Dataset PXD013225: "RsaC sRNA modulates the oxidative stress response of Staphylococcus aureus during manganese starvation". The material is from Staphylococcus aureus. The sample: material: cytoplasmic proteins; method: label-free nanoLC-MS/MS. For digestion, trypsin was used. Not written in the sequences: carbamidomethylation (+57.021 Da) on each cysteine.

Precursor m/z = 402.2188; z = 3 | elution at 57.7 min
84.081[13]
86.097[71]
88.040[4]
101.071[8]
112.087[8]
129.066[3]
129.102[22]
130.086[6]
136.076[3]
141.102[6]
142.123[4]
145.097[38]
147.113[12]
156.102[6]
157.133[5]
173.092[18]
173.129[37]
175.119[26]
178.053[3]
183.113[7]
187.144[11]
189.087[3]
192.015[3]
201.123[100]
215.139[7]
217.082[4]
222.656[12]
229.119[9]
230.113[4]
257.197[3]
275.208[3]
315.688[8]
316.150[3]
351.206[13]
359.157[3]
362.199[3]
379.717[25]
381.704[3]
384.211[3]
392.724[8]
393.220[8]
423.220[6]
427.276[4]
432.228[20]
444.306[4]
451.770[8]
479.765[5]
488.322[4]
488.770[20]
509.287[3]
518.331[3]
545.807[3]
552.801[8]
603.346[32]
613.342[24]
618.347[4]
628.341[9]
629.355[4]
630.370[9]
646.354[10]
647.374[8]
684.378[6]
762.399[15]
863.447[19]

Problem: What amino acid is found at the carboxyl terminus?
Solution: K, that is, lysine.

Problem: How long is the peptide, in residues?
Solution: Length: 10 residues.

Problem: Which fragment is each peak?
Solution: 147.113 y1, 275.208 y2, 518.331 y4, 647.374 y5, 762.399 y6, 381.704 y6^2, 863.447 y7, 432.228 y7^2, 488.770 y8^2, 229.119 b2, 129.102 y1-H2O, 130.086 y1-NH3, 257.197 y2-H2O, 423.220 y7-H2O^2, 479.765 y8-H2O^2, 88.040 a1, 201.123 a2, 187.144 IT-CO internal, 189.087 TD-CO internal, 215.139 IT internal, 217.082 TD internal, 84.081 immonium K-NH3, 86.097 immonium L/I

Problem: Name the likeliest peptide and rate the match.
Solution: DIITDEDKKK
Confidence: firm

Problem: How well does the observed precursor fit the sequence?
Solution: By calculation the m/z is 402.2188, which means an error of -0.1 ppm.

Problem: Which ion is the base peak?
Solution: m/z 201.123 is assigned as a2, that is, the first 2 residues (DI), charge 1+, minus CO.

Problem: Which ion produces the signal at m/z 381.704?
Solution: The ion y6^2 gives the peak at m/z 381.704; it corresponds to the last 6 residues (DEDKKK), charge 2+.

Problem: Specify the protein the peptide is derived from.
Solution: Hydroxymethylglutaryl-CoA synthase (mvaS, A0A380DX60), residues 61 to 70; the same sequence is also encoded elsewhere (other genes: 1).